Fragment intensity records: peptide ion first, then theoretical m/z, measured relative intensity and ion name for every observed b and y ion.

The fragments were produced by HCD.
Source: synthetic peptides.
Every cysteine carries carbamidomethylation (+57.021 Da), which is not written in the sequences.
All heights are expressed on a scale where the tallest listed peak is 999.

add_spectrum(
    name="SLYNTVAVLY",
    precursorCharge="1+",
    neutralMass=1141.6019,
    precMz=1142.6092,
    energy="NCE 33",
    msms=[(201.12, 333, "b2"), (295.17, 264, "y2"), (364.19, 402, "b3"), (478.23, 500, "b4"), (579.28, 999, "b5"), (678.35, 430, "b6"), (749.38, 652, "b7")]
)

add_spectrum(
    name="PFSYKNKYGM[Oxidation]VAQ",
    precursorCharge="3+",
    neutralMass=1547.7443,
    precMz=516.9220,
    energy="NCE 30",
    msms=[(147.08, 999, "y1"), (218.11, 260, "y2"), (245.13, 290, "b2"), (332.16, 130, "b3"), (433.23, 20, "b7²⁺"), (495.22, 30, "b4"), (514.76, 10, "b8²⁺"), (527.77, 20, "y9²⁺"), (543.27, 20, "b9²⁺"), (609.30, 20, "y10²⁺"), (616.79, 140, "b10²⁺"), (623.32, 40, "b5"), (652.82, 230, "y11²⁺"), (666.33, 160, "b11²⁺"), (701.84, 120, "b12²⁺"), (726.35, 50, "y12²⁺"), (737.36, 20, "b6"), (926.44, 10, "y8"), (1028.52, 10, "b8")]
)

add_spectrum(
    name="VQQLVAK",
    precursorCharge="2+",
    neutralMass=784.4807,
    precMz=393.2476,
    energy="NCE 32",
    msms=[(147.11, 529, "y1"), (218.15, 999, "y2"), (228.13, 480, "b2"), (317.22, 619, "y3"), (343.71, 20, "y6²⁺"), (356.19, 160, "b3"), (430.30, 350, "y4"), (469.28, 120, "b4"), (558.36, 549, "y5"), (686.42, 420, "y6")]
)

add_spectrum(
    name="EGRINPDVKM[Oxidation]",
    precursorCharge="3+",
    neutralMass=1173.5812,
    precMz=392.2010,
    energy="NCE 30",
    msms=[(166.05, 282, "y1"), (187.07, 192, "b2"), (294.15, 525, "y2"), (303.15, 999, "y5²⁺"), (334.18, 30, "b6²⁺"), (393.22, 494, "y3"), (456.26, 222, "b4"), (508.24, 434, "y4"), (523.28, 50, "y9²⁺"), (570.30, 353, "b5"), (605.30, 444, "y5")]
)

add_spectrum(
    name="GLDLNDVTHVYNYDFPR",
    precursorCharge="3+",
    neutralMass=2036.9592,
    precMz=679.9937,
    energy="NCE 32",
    msms=[(171.11, 749, "b2"), (175.12, 240, "y1"), (272.17, 220, "y2"), (286.14, 999, "b3"), (399.22, 50, "b4"), (419.24, 869, "y3"), (534.27, 230, "y4"), (605.79, 300, "y9²⁺"), (614.30, 40, "b11²⁺"), (628.29, 20, "b6"), (656.31, 210, "y10²⁺"), (697.33, 240, "y5"), (705.84, 90, "y11²⁺"), (763.36, 220, "y12²⁺"), (811.37, 370, "y6"), (820.38, 460, "y13²⁺"), (876.92, 270, "y14²⁺"), (934.43, 579, "y15²⁺"), (965.47, 30, "b9"), (974.44, 809, "y7"), (1064.54, 30, "b10"), (1210.56, 280, "y9"), (1311.61, 280, "y10")]
)

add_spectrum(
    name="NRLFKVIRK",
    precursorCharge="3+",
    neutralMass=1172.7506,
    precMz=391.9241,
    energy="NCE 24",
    msms=[(147.11, 80, "y1"), (258.19, 370, "y4²⁺"), (271.15, 90, "b2"), (303.21, 50, "y2"), (322.23, 140, "y5²⁺"), (330.20, 80, "b5²⁺"), (379.74, 360, "b6²⁺"), (384.24, 250, "b3"), (395.77, 50, "y6²⁺"), (416.30, 699, "y3"), (452.31, 60, "y7²⁺"), (514.33, 70, "b8²⁺"), (515.37, 999, "y4"), (531.30, 769, "b4"), (643.46, 160, "y5"), (659.40, 460, "b5")]
)